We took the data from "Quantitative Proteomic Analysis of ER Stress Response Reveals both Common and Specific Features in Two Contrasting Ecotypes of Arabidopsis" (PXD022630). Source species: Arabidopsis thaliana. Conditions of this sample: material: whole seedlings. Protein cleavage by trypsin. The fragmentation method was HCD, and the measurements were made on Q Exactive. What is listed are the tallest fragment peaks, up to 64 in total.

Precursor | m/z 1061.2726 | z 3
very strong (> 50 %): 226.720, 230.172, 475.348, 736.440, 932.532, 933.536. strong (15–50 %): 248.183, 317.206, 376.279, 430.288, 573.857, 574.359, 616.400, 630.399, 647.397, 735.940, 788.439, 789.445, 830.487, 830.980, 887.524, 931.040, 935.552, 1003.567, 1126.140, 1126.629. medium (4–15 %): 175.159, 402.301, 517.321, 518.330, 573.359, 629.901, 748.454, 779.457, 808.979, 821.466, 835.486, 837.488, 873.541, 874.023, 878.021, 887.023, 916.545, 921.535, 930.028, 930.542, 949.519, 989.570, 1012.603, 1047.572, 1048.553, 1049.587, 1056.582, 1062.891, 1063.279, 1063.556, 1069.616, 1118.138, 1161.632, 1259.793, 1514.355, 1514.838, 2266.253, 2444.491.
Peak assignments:
m/z 933.54: y7 M+1
m/z 932.53: y7
m/z 230.17: intact tag
m/z 475.35: y2
m/z 376.28: y1
m/z 789.45: b6 M+1
m/z 788.44: b6
m/z 317.21: b1
m/z 616.40: b4
m/z 931.04: b14²⁺ M+2
m/z 735.94: b10²⁺
m/z 430.29: b2
m/z 647.40: y4
m/z 574.36: b7²⁺ M+2
m/z 573.86: b7²⁺ M+1
m/z 930.54: b14²⁺ M+1
m/z 835.49: y6
m/z 921.54: b14-NH3²⁺
m/z 629.90: b8²⁺
m/z 748.45: y5
m/z 573.36: b7²⁺
m/z 517.32: b3
m/z 1047.57: y8
m/z 779.46: b11²⁺
m/z 878.02: b13-NH3²⁺
m/z 402.30: a2
m/z 821.47: b12-NH3²⁺
m/z 930.03: b14²⁺
m/z 518.33: b3 M+1
ID: (+229.16)-SISVGDK(+229.16)LPDSTLSYLDPSTGDVK(+229.16) 0.99
Mods: a TMT 6/10/11-plex tag on the N-terminus, a TMT 6/10/11-plex tag on K7 and a TMT 6/10/11-plex tag on K24
Formula: C132[13C]12H236N29[15N]3O47
Monoisotopic mass: 3180.7374 Da
Matched intensity: 56%
Backbone bonds with an ion: 17 of 23
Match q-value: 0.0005
Peptide ends: one end was not made by the enzyme